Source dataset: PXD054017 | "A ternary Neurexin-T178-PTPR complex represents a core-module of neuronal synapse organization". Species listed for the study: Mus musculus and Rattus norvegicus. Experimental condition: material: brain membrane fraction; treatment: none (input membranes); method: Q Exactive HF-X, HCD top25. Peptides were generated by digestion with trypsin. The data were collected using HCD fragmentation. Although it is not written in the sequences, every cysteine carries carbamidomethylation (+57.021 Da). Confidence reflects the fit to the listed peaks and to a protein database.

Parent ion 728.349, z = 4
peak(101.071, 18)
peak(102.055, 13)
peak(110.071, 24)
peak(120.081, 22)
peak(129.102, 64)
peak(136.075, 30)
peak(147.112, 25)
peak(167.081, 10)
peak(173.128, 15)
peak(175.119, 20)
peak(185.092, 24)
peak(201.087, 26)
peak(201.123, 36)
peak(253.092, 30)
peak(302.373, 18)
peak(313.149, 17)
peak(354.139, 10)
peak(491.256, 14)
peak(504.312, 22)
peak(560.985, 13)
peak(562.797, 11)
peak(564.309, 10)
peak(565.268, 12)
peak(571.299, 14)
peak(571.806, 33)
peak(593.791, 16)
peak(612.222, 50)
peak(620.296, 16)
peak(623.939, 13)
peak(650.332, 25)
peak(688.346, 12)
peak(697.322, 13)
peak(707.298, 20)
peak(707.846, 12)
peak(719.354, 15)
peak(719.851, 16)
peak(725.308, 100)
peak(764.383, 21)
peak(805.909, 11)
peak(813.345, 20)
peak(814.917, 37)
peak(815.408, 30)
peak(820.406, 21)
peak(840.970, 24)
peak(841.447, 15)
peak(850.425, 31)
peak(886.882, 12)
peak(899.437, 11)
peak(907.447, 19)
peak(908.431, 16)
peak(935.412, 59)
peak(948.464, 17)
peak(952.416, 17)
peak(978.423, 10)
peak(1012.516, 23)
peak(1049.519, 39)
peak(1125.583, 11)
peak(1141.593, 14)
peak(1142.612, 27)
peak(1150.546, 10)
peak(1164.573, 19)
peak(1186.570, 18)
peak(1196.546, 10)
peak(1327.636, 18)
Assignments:
b6 725.308
b5 612.222
y10 1049.519
y15^2 814.917
internal-SL 201.123
y16^2 850.425
y15^2+i 815.408
b2 253.092
y12^2 650.332
immonium H 110.071
internal-PS 185.092
y14^2 764.383
y8 820.406
b6-H2O 707.298
y1 175.119
y17^2 907.447
immonium Q 101.071
y11 1186.570
y9 948.464
y11^2 593.791
y6 620.296
internal-SL-CO 173.128
y5 491.256
immonium E 102.055
y13^2 707.846
y15-H2O^2 805.909
internal-PS-H2O 167.081
b9-H2O 978.423
b3 354.139
Proposed sequence: DHTEELPSSTNATLDLHTQSLETAGSR (confident)
PTMs: none | Explained intensity: 50% | Backbone bonds with an ion: 17 of 26 | Source protein: Consortin (Cnst, Q8CBC4) | Protein positions: 349-375